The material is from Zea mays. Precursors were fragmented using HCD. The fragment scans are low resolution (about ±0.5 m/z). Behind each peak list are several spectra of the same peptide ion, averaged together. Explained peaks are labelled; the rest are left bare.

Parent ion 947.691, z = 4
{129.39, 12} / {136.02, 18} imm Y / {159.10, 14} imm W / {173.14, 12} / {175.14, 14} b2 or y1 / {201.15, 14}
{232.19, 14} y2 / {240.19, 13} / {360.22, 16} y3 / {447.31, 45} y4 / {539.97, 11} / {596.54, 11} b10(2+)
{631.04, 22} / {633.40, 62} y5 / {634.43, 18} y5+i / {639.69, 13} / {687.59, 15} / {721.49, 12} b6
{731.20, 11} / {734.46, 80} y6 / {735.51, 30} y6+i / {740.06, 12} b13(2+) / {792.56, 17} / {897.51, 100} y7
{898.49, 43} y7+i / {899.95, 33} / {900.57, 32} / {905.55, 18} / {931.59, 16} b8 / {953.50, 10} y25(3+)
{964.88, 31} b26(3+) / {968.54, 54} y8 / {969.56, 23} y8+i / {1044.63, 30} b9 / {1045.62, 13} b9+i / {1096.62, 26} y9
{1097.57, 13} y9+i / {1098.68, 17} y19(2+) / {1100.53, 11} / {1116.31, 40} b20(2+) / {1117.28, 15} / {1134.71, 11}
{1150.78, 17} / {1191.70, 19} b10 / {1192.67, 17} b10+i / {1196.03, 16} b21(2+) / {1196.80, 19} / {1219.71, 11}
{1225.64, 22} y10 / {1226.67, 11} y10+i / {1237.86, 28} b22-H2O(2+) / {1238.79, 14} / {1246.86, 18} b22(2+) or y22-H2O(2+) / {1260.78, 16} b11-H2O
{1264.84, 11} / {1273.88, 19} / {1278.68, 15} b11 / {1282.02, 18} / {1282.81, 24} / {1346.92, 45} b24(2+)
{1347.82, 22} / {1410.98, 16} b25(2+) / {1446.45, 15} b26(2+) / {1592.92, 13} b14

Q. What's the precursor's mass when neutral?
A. 3786.735 Da, which is the difference m/z − 1.00728 multiplied by 4.

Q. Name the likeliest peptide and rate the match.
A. SSFNERPIIFSLSNPTSHSEC(+57.02)TAEQAYTWSQGR
Chance of being right: 0.99
Close rivals: -

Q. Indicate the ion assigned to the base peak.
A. m/z 897.51 corresponds to y7, i.e. the last 7 residues (YTWSQGR), charge 1+.

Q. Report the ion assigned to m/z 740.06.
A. The peak at m/z 740.06 is b13(2+): the first 13 residues (SSFNERPIIFSLS), charge 2+.

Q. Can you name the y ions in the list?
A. y2, y3, y4, y5, y6, y7, y8, y9, y10, y19 and y25.

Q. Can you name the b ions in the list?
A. b6, b8, b9, b10, b11, b13, b14, b20, b21, b24, b25 and b26.